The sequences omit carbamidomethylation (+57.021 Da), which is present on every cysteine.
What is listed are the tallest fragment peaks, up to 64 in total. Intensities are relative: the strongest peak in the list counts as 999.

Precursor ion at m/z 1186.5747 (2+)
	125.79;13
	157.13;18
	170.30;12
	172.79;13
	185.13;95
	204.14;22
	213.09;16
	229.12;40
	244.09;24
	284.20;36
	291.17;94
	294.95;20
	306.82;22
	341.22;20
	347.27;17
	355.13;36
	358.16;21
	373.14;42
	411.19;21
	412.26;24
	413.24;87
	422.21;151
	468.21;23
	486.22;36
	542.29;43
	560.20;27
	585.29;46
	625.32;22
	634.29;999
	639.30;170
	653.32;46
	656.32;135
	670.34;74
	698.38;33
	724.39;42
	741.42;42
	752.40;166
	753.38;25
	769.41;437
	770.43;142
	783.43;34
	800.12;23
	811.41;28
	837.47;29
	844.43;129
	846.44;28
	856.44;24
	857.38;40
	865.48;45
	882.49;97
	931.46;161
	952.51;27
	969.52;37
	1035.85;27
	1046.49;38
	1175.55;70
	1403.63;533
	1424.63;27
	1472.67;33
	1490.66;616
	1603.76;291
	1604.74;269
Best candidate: ALVEENIISPMEDSPIPDMSGK
Estimated probability: 0.99
Mods: none
Molecular formula: C101H166N24O37S2
Calculated mass: 2371.1287 Da
Cleavages seen: 16 of 21
Neutral mass: 2371.135 Da
Fragment annotation:
y2: 204.14
y3: 291.17
y4: 422.21
y6: 634.29
y8: 844.43
y9: 931.46
y10: 1046.49
y11: 1175.55
y13: 1403.63
y14: 1490.66
y15: 1603.76
b2: 185.13
b3: 284.20
b4: 413.24
b5: 542.29
b6: 656.32
b7: 769.41
b8: 882.49
b9: 969.52
y14-H2O: 1472.67
b6-NH3: 639.30
b8-NH3: 865.48
b9-NH3: 952.51
a2: 157.13
a7: 741.42
int(PD): 213.09
int(VE): 229.12
int(EN): 244.09
int(NII): 341.22
int(EEN-H2O): 355.13
int(VEE): 358.16
int(EEN): 373.14
int(EENI): 486.22
int(PMEDS): 560.20

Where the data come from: Derived from Homo sapiens. Method used for fragmentation: HCD.